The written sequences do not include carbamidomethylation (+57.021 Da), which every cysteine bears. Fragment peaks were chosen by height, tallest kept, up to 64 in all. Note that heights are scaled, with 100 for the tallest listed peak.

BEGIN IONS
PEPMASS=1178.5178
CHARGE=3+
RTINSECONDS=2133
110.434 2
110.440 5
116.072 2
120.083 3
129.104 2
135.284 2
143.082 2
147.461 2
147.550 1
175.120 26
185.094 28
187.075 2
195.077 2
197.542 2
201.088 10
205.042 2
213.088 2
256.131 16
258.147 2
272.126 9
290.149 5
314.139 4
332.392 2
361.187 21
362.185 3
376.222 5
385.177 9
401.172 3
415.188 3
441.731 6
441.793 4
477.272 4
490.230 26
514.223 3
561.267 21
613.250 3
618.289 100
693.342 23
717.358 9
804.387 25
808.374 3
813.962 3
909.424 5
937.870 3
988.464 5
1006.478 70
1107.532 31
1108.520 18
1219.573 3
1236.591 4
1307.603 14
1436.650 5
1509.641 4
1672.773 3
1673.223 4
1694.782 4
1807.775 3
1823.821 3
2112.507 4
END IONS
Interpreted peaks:
- 120.083: Imm-F
- 129.104: y1-H2O
- 258.147: y2-NH3
- 314.139: internal PTD
- 376.222: y3
- 401.172: internal PTDS
- 415.188: internal TPTD
- 477.272: y4
- 693.342: y6
- 808.374: y7
- 909.424: y8
- 988.464: y9-H2O
- 1006.478: y9
- 1107.532: y10
- 1307.603: y12
- 1436.650: y13
Possible sequences:
1. KYQEQHSVMCKICEQFEAETPTDSETTQK as its M+1 isotope 35%
2. KYQEQHSVMCKICEQ(+0.98)FEAETPTDSETTQK 20%
3. KYQEQ(+0.98)HSVMCKICEQFEAETPTDSETTQK 15%
4. KYQ(+0.98)EQHSVMCKICEQFEAETPTDSETTQK 15%
Protein: Peroxisomal biogenesis factor 19 (PEX19, P40855)
Species: Homo sapiens
Precursor neutral mass: 3532.532 Da (M+1 peak)

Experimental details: The sample was prepared from Homo sapiens. The data were collected using HCD fragmentation.